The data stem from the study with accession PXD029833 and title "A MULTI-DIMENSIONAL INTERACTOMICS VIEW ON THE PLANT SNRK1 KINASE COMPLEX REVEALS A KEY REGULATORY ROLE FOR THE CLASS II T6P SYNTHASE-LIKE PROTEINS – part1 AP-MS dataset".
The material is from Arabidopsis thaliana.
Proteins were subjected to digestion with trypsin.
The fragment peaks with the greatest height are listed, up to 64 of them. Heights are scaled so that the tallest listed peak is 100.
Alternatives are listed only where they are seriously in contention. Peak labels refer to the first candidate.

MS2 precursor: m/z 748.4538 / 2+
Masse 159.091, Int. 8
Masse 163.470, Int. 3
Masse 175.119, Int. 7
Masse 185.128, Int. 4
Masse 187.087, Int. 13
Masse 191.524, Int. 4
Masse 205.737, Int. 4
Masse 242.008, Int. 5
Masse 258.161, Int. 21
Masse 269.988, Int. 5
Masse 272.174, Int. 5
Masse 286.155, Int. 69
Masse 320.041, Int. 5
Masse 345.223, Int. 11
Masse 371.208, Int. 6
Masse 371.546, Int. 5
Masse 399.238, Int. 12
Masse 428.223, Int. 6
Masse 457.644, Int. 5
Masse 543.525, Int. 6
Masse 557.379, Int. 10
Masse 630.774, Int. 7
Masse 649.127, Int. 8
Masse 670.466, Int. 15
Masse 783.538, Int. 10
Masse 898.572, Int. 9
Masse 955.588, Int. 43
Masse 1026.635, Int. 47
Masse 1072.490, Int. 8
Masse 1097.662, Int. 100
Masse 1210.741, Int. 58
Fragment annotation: [(175.119, "y1"), (345.223, "y3"), (557.379, "y5"), (670.466, "y6"), (783.538, "y7"), (898.572, "y8"), (955.588, "y9"), (1026.635, "y10"), (1097.662, "y11"), (1210.741, "y12"), (286.155, "b2"), (399.238, "b3"), (258.161, "a2"), (185.128, "internal IA"), (371.208, "internal WIA"), (159.091, "imm W")]
Likeliest peptide: VWIAAGDIILVGLR (very high)
Mods: none; Formula: C71H118N18O17; Theoretical neutral mass: 1494.8922 Da; Error: +0.5 ppm; Intensity explained: 83%; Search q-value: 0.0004; Precursor neutral mass: 1494.893 Da; Residues whose order the peaks leave open: V1-W2, L10-V11, G12-L13